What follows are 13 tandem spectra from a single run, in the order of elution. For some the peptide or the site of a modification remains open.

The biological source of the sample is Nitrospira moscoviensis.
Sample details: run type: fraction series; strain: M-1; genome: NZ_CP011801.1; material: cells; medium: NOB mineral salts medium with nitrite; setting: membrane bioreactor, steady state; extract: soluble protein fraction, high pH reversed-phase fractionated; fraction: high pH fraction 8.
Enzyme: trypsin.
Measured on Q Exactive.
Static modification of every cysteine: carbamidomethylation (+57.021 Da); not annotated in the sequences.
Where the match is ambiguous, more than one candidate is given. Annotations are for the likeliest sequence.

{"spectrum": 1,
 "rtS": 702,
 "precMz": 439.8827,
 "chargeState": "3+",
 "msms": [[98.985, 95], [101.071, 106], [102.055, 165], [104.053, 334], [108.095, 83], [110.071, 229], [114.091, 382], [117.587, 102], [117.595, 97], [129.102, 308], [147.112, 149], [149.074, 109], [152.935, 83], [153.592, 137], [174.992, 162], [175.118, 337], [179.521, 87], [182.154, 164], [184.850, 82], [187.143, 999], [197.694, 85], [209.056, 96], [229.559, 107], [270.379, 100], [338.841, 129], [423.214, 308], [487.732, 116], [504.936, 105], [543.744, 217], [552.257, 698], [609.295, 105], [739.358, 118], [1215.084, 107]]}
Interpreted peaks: {"175.118": "y1 +R", "423.214": "y7 2+", "487.732": "y8 2+ +E", "552.257": "y9 2+ +E", "543.744": "y9-NH3 2+", "187.143": "a2", "102.055": "imm E"}
Likeliest peptide: TIEEARENAER [high, 90%]

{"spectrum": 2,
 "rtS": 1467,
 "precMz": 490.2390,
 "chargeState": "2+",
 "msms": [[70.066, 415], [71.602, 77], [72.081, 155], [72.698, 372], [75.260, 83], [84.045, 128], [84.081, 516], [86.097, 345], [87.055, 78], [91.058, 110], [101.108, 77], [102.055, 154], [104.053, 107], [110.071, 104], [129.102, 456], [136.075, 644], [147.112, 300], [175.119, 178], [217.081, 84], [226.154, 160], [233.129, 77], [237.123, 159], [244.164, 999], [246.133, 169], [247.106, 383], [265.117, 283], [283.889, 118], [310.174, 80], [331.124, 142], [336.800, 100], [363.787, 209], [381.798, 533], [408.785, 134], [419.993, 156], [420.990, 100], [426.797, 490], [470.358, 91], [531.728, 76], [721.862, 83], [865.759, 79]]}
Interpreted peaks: {"147.112": "y1 +K", "244.164": "y2 +P", "129.102": "y1-H2O", "226.154": "y2-H2O", "70.066": "imm P", "72.081": "imm V", "84.081": "imm K-NH3", "101.108": "imm K", "104.053": "imm M"}
Likeliest peptide: TMM[+15.9949]VAWPK [moderate, 80%]; TM[+15.9949]MVAWPK [very low, 10%]

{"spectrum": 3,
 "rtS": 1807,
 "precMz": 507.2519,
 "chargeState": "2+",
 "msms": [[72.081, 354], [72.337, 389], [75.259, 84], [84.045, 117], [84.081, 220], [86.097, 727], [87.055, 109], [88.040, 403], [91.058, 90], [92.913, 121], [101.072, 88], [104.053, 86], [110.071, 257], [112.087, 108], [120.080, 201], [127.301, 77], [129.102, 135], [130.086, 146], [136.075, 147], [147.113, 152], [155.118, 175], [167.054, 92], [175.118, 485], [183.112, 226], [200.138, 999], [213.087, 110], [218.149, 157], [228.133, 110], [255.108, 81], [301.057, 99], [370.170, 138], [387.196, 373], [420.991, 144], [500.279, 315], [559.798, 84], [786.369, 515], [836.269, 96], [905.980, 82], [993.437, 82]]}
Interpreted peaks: {"175.118": "y1 +R", "387.196": "y3 +PD", "500.279": "y4 +I", "786.369": "y7 +GND", "228.133": "b2 +NL", "370.170": "y3-NH3", "87.055": "a1", "200.138": "a2", "213.087": "internal PD", "86.097": "imm L/I", "88.040": "imm D", "112.087": "imm R-NH3"}
Likeliest peptide: NLGNDIPDR [very high, 98%]

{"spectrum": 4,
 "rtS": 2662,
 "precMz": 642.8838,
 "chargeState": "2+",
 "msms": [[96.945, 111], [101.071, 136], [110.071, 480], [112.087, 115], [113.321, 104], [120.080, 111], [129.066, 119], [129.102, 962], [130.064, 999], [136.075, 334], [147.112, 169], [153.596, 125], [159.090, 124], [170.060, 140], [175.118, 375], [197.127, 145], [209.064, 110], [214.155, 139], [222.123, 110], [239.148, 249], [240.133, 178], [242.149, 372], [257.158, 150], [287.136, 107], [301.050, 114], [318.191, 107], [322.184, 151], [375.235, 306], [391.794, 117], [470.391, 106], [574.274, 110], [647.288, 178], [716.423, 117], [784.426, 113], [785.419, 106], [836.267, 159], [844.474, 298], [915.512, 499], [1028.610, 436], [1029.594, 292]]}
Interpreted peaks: {"175.118": "y1 +R", "375.235": "y3 +TV", "716.423": "y6 +ILD", "844.474": "y8 +GA", "915.512": "y9 +A", "1028.610": "y10 +I", "257.158": "b2 +KQ", "239.148": "b2-H2O", "240.133": "b2-NH3", "242.149": "internal IAG", "101.071": "imm Q", "112.087": "imm R-NH3"}
Likeliest peptide: KQIAGAILDTVR [very high, 99%]

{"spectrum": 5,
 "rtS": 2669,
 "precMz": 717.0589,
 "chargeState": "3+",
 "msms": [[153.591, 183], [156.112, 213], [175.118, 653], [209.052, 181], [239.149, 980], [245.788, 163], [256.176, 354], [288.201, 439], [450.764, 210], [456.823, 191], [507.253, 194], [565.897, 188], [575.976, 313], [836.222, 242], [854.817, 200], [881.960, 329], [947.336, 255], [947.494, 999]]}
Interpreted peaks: {"175.118": "y1 +R", "288.201": "y2 +L", "450.764": "y7 2+", "947.494": "y18 2+", "256.176": "b2 +VR", "881.960": "b17 2+", "239.149": "b2-NH3"}
Likeliest peptide: VRPAPGASPTLSDREVEVLR [high, 90%]

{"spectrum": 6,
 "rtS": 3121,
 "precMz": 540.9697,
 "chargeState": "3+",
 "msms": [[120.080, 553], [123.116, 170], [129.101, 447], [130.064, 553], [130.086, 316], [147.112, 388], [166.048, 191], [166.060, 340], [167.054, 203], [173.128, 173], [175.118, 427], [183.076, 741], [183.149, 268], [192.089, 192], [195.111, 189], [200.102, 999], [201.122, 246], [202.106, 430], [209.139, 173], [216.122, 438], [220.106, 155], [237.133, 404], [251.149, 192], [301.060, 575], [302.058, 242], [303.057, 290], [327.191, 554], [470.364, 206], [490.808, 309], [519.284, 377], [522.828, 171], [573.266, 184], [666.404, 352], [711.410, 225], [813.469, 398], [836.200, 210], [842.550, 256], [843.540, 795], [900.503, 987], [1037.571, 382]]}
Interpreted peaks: {"175.118": "y1 +R", "666.404": "y6", "813.469": "y7 +F", "900.503": "y8 +S", "1037.571": "y9 +H", "519.284": "y9 2+", "711.410": "y13 2+", "200.102": "b2 +AQ", "183.076": "b2-NH3", "120.080": "imm F"}
Likeliest peptide: AQIGTLHSFAAHVLR [high, 90%]

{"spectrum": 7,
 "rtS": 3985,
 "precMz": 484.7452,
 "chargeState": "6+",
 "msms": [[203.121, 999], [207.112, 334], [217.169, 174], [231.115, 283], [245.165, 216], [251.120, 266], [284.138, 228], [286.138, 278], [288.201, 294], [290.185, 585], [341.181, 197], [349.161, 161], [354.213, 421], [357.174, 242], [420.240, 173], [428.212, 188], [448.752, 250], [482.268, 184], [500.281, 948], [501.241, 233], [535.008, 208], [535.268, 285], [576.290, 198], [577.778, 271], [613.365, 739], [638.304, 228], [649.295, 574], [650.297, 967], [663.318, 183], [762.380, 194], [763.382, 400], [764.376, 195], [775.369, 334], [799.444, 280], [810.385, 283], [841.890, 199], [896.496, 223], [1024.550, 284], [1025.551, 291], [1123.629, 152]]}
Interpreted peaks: {"501.241": "y3 +YYR", "638.304": "y4 +H", "775.369": "y5 +H", "577.778": "y8 2+ +HEI", "841.890": "y13 2+", "286.138": "b3 +ADV", "357.174": "b4 +A", "428.212": "b5 +A"}
Likeliest peptide: ADVAAVLGAPDKIVEANDHEIHHYYR [high, 90%]

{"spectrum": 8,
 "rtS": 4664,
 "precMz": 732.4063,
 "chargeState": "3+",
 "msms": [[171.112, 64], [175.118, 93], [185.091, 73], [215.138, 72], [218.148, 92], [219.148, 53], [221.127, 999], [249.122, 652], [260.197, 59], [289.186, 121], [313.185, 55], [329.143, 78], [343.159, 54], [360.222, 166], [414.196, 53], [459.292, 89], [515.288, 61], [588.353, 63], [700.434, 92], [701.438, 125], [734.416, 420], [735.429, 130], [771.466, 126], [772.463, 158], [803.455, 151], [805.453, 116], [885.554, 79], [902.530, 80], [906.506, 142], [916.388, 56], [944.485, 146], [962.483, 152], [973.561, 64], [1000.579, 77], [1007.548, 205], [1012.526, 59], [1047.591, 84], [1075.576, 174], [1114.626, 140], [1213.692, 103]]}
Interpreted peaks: {"175.118": "y1 +R", "734.416": "y6", "805.453": "y7 +A", "906.506": "y8 +T", "1007.548": "y9 +T", "962.483": "b8", "1075.576": "b9 +L", "944.485": "b8-H2O", "215.138": "a2"}
Likeliest peptide: LEREYGLTLITTAPTVVYR [high, 90%]

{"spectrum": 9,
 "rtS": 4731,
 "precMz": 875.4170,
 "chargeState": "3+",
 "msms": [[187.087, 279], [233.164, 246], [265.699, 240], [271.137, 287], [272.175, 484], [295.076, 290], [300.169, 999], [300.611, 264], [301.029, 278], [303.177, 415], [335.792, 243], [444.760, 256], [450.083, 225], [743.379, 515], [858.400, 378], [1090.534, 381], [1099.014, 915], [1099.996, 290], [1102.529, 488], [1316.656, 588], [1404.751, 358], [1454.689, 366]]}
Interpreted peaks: {"303.177": "y2 +QR", "743.379": "y6", "858.400": "y7 +D", "1102.529": "y9 +ML", "1316.656": "y11 +TI", "1099.014": "y20 2+", "300.169": "b2 +LW", "272.175": "a2"}
Likeliest peptide: LWQPGAGGMCLHTIMLDQTNPQR [high, 90%]

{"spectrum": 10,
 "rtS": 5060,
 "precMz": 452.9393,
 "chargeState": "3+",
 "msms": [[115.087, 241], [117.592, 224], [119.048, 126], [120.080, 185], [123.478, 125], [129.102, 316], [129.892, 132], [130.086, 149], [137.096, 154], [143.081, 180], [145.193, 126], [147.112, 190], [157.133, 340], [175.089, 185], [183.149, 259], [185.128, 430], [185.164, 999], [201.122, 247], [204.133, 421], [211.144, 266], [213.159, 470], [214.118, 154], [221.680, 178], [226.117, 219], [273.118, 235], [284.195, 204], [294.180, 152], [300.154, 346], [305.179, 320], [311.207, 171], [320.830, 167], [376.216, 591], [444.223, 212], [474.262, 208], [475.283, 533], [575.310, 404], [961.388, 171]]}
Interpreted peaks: {"147.112": "y1 +K", "305.179": "y3 +GT", "376.216": "y4 +A", "475.283": "y5 +V", "213.159": "b2 +VI", "284.195": "b3 +A", "129.102": "y1-H2O", "130.086": "y1-NH3", "185.164": "a2", "300.154": "internal ALD"}
Likeliest peptide: VIALDLGSLVAGTK [high, 90%]
Likely interfering peptide: AAAMVLIITGNVGK, 3+, precursor 453.26. Ions: b2 143.081, y2 204.133, b3 214.118, b5 444.223, y5 474.262, y6 575.310

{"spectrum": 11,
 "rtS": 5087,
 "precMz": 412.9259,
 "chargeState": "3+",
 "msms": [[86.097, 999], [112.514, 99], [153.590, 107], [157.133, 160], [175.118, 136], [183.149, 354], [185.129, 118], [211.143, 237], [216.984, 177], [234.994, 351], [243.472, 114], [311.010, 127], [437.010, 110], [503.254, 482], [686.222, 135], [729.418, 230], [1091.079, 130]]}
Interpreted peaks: {"175.118": "y1 +R", "503.254": "y5", "729.418": "y7 +LL", "185.129": "b2 +AL", "157.133": "a2", "183.149": "internal LP-CO", "211.143": "internal LP", "86.097": "imm L/I"}
Likeliest peptide: ALLPILLGAAER [high, 90%]

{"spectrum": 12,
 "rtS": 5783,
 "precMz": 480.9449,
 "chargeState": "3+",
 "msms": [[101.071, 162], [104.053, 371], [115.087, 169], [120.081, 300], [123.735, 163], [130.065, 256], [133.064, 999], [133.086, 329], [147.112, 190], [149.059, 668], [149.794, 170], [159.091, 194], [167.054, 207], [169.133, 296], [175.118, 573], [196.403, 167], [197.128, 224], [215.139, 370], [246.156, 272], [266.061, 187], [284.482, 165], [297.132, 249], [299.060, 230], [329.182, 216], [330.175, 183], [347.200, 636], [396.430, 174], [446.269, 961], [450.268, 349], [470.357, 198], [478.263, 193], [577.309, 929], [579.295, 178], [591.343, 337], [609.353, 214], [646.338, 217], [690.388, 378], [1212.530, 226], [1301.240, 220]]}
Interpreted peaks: {"175.118": "y1 +R", "246.156": "y2 +A", "347.200": "y3 +T", "446.269": "y4 +V", "577.309": "y5 +M", "690.388": "y6 +L", "609.353": "b6", "330.175": "y3-NH3", "478.263": "b5-H2O", "591.343": "b6-H2O", "215.139": "a2", "169.133": "internal PV-CO", "197.128": "internal PV", "104.053": "imm M"}
Likeliest peptide: ELGPVLAALMVTAR [very high, 99%]

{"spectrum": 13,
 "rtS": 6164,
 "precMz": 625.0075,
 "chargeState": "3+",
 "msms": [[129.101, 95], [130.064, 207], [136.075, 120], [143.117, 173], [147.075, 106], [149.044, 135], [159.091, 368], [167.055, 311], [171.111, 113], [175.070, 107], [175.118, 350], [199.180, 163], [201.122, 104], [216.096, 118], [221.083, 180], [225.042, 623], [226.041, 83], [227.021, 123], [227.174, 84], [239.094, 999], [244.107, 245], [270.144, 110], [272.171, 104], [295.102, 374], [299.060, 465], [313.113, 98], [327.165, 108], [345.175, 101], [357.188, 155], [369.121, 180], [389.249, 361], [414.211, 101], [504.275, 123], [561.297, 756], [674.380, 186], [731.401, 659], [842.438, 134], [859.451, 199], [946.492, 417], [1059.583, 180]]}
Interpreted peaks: {"175.118": "y1 +R", "389.249": "y3 +TL", "504.275": "y4 +D", "561.297": "y5 +G", "674.380": "y6 +I", "731.401": "y7 +G", "859.451": "y8 +Q", "946.492": "y9 +S", "1059.583": "y10 +L", "175.070": "b2 +SS", "345.175": "b4 +IG", "842.438": "y8-NH3", "270.144": "b3-H2O", "327.165": "b4-H2O", "147.075": "a2", "143.117": "internal IG-CO", "171.111": "internal IG", "199.180": "internal LL-CO", "201.122": "internal SI", "216.096": "internal SQ", "227.174": "internal LL", "244.107": "internal GW", "357.188": "internal LGW", "414.211": "internal GLGW", "159.091": "imm W"}
Likeliest peptide: SSIGLGWLLSQGIGDTLR [very high, 99%]